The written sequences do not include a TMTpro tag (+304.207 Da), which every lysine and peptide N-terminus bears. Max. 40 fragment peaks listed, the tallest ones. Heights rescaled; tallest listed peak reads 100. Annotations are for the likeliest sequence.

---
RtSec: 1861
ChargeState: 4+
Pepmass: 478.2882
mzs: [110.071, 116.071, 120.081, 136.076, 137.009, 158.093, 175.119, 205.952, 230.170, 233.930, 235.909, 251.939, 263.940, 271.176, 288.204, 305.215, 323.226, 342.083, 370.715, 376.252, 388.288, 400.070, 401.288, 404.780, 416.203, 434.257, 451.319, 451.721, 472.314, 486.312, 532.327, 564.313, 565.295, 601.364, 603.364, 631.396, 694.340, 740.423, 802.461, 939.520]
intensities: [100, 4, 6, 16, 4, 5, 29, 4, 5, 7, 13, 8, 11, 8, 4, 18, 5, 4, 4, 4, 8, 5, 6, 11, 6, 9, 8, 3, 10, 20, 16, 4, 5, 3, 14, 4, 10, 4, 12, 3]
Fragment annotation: 175.119 [y1]; 288.204 [y2]; 401.288 [y3]; 532.327 [y4]; 631.396 [y5]; 802.461 [y7]; 939.520 [y8]; 376.252 [b1]; 404.780 [b2(2+)]; 486.312 [b3(2+)]; 158.093 [y1-NH3]; 271.176 [y2-NH3]; 110.071 [immonium H]; 136.076 [immonium Y]; 305.215 [intact tag]
Assignment: AKYHGNVMLLR
ID confidence: 0.99
Modifications: only the fixed ones | Formula: C74[13C]14H146N20[15N]4O20S | Intensity explained: 61% | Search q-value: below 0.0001 | Protein match: Fatty acid synthase (FASN, P49327) | Residues: 2437-2447 | Organism: Homo sapiens | Neutral mass: 1909.124 Da

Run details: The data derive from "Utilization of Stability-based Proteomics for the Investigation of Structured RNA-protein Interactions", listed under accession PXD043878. The sample was sourced from Homo sapiens. Conditions of this sample: strain: LNCaP; material: nuclear lysate. The digest was prepared with trypsin. Fragmentation was carried out by HCD, with Orbitrap Exploris 480 as the instrument.